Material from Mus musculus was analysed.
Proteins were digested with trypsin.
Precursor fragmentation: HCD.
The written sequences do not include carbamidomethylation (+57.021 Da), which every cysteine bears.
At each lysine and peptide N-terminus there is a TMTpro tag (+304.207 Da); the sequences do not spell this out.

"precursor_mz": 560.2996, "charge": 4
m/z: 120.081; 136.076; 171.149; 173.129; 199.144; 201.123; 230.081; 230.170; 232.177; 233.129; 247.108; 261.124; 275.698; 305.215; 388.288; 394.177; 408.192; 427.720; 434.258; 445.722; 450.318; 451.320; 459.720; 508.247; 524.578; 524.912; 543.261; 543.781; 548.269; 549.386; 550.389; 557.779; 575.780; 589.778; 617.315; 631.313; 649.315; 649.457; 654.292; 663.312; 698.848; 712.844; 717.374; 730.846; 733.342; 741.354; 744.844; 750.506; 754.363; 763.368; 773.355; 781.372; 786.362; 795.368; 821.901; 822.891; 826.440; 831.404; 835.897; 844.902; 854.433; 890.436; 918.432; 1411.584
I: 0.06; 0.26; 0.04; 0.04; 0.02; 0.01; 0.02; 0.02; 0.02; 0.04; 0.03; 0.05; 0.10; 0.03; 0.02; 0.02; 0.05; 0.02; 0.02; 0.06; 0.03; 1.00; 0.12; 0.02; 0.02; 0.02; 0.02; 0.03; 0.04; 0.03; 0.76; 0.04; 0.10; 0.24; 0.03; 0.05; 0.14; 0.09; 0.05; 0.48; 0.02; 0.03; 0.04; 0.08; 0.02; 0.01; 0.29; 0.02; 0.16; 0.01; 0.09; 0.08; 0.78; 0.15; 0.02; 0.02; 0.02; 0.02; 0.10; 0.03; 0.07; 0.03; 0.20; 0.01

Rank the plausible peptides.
{"EAM[+15.9949]EHPYFYTVVK": 0.99}

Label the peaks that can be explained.
120.081 is Imm-F | 136.076 is Imm-Y | 171.149 is internal-VV-CO | 173.129 is internal-TV-CO | 199.144 is internal-VV | 201.123 is internal-TV | 233.129 is internal-PY-CO | 261.124 is internal-PY | 275.698 is y2++ | 305.215 is intact tag | 408.192 is internal-PYF | 434.258 is b1 | 451.320 is y1 | 459.720 is b5++ | 508.247 is b6++ | 550.389 is y2 | 589.778 is b7++ | 649.457 is y3 | 663.312 is b8++ | 717.374 is b4-CH4SO | 744.844 is b9++ | 750.506 is y4 | 763.368 is b4-H2O | 781.372 is b4 | 786.362 is b10-H2O++ | 795.368 is b10++ | 835.897 is b11-H2O++ | 844.902 is b11++ | 854.433 is b5-CH4SO | 890.436 is a5 | 918.432 is b5

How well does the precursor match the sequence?
The expected m/z is 560.2995, making the error +0.2 ppm.

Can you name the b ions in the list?
b1, b4, b5, b6, b7, b8, b9, b10 and b11.